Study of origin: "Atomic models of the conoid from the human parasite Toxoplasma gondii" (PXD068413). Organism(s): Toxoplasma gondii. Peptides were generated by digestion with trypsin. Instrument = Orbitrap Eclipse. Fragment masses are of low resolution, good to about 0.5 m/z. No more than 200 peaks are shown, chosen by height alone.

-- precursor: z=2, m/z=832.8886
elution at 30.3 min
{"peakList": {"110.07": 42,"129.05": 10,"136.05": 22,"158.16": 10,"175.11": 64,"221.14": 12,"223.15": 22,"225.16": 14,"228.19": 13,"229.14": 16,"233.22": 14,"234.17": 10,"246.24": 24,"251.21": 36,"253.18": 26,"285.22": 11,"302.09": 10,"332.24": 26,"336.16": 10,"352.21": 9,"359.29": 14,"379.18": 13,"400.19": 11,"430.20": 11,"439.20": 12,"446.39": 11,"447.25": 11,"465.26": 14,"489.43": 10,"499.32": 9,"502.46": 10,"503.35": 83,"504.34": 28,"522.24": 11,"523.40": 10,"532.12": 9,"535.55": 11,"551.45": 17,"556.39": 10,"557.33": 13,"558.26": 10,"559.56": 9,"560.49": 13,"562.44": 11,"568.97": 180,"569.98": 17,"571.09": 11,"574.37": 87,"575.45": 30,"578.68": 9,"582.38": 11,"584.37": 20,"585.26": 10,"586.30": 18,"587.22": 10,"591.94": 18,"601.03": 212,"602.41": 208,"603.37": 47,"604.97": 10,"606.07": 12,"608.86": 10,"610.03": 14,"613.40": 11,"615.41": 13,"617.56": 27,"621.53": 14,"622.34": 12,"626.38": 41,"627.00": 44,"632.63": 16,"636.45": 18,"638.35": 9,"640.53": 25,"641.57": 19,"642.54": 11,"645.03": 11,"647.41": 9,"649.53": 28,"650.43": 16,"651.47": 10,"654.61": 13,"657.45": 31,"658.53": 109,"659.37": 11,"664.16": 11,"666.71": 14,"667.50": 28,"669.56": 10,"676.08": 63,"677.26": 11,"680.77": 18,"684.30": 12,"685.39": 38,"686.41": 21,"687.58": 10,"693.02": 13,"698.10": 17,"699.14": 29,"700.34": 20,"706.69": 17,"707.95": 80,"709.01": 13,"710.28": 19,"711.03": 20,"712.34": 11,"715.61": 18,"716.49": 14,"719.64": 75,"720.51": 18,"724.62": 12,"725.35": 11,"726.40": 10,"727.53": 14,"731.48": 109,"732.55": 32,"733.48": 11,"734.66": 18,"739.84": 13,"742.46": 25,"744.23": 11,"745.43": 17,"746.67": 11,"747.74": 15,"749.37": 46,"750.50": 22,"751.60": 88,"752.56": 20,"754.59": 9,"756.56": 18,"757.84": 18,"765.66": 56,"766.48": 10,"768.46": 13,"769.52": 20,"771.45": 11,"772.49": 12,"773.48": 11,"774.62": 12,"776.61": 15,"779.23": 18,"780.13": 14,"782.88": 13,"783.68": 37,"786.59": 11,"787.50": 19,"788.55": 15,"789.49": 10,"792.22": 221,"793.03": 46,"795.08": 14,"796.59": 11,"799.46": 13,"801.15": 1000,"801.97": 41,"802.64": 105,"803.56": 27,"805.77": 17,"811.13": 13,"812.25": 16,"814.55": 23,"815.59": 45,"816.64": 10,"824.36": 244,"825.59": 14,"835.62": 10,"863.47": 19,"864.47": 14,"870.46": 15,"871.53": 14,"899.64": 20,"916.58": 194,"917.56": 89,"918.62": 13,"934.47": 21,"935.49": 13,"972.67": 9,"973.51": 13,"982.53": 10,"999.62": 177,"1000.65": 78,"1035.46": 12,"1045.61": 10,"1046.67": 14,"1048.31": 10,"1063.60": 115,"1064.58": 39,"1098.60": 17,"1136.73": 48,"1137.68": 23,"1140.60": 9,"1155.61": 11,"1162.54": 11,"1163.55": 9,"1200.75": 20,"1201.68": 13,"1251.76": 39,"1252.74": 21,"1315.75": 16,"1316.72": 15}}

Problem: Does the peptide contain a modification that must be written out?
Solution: Affirmative: oxidation on M6.

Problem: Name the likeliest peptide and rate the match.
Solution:
- YSVDHM(+15.99)NAEVGSIAR, 99%

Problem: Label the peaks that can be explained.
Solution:
| m/z | ion |
|---|---|
| 175.11 | y1 |
| 246.24 | y2 |
| 503.35 | y5 |
| 731.48 | y7 |
| 802.64 | y8 |
| 916.58 | y9 |
| 1063.60 | y10 |
| 601.03 | y11++ |
| 658.53 | y12++ |
| 707.95 | y13++ |
| 751.60 | y14++ |
| 251.21 | b2 |
| 749.37 | b6 |
| 934.47 | b8 |
| 332.24 | b3-H2O |
| 223.15 | a2 |
| 574.37 | a5 |
| 602.41 | y6 or b5 |
| 110.07 | imm. H |
| 504.34 | y5 13C |
| 732.55 | y7 13C |
| 750.50 | b6 13C |
| 803.56 | y8 13C |
| 917.56 | y9 13C |
| 935.49 | b8 13C |
| 1064.58 | y10 13C |